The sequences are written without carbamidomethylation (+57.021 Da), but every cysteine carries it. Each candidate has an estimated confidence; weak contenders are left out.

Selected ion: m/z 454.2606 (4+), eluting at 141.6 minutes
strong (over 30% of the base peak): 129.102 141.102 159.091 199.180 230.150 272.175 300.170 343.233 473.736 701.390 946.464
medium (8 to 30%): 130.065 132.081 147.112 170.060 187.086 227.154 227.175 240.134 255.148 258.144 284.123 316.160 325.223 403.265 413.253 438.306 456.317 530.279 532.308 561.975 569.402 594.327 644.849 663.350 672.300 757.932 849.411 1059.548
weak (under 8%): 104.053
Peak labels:
147.112: y1 +K
403.265: y3 +KQ
532.308: y4 +E
663.350: y5 +M
849.411: y7 +GE
946.464: y8 +P
473.736: y8++
316.160: y8+++
1059.548: y9 +L
530.279: y9++
594.327: y10++ +K
644.849: y11++ +T
701.390: y12++ +L
757.932: y13++ +I
300.170: b2 +LW
413.253: b3 +I
129.102: y1-H2O
258.144: y2-NH3
272.175: a2
199.180: int(IL-CO)
227.175: int(IL)
230.150: int(TK)
284.123: int(PGE)
325.223: int(LTK-H2O)
343.233: int(LTK)
456.317: int(ILTK)
672.300: int(PGEMEK)
104.053: imm. M
159.091: imm. W
Plausible peptides:
1. LWILTKLPGEMEKQK (prob. 0.99)
Chemical formula: C84H140N20O22S; Precursor mass error: -2.1 ppm; Intensity explained: 79%; Backbone bonds with an ion: 11 of 14; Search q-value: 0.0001; Protein: Lysophospholipase-like protein 1 (LYPLAL1, Q5VWZ2); Location: 223-237; Order not fixed by the main ion series: L1-W2, G9-E10, K13-Q14

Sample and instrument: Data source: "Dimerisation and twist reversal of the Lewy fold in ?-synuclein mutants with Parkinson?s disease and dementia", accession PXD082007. Sample organism: Homo sapiens. Experimental condition: material: brain; extract: sarkosyl-insoluble fraction; method: label-free LC-MS/MS, Q Exactive Plus. Proteins were proteolysed with trypsin. Fragmentation method: HCD.